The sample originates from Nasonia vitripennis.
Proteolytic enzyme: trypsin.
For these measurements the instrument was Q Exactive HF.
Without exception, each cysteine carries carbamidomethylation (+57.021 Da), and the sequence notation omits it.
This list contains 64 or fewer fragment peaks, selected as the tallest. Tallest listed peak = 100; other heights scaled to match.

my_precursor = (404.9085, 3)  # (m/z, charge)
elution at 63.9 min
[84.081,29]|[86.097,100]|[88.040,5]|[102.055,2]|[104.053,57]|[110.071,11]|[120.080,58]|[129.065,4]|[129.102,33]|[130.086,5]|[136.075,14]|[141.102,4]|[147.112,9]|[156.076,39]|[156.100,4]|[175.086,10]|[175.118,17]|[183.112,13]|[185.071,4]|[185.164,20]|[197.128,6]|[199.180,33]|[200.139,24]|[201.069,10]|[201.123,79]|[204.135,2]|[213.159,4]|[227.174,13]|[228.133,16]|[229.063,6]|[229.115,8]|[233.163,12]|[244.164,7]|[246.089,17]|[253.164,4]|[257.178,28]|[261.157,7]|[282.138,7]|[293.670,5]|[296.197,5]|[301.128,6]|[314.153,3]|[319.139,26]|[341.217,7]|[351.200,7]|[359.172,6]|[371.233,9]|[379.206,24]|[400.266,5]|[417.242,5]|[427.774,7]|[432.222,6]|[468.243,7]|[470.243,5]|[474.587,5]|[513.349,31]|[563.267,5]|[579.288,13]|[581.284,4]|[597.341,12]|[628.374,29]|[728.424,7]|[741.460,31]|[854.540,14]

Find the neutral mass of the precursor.
1211.704 Da, obtained as 3 × (m/z − 1.00728).

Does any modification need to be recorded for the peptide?
None.

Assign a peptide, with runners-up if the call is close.
MNLLLDIRPK
Chance of being right: 0.99

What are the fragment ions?
m/z 84.081: imm(K-NH3)
m/z 86.097: imm(L/I)
m/z 88.040: imm(D)
m/z 104.053: imm(M)
m/z 129.102: y1-H2O
m/z 130.086: y1-NH3
m/z 147.112: y1
m/z 229.063: b2-NH3
m/z 244.164: y2
m/z 246.089: b2
m/z 257.178: y4(2+)
m/z 341.217: internal NLL
m/z 359.172: b3
m/z 371.233: y6(2+)
m/z 400.266: y3
m/z 427.774: y7(2+)
m/z 513.349: y4
m/z 628.374: y5
m/z 741.460: y6
m/z 854.540: y7

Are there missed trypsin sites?
Zero missed sites.

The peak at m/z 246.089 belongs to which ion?
m/z 246.089: b2, the first 2 residues (MN), charge 1+.

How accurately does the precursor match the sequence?
A theoretical m/z of 404.9093 puts the error at -1.9 ppm.

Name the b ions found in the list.
b2 and b3.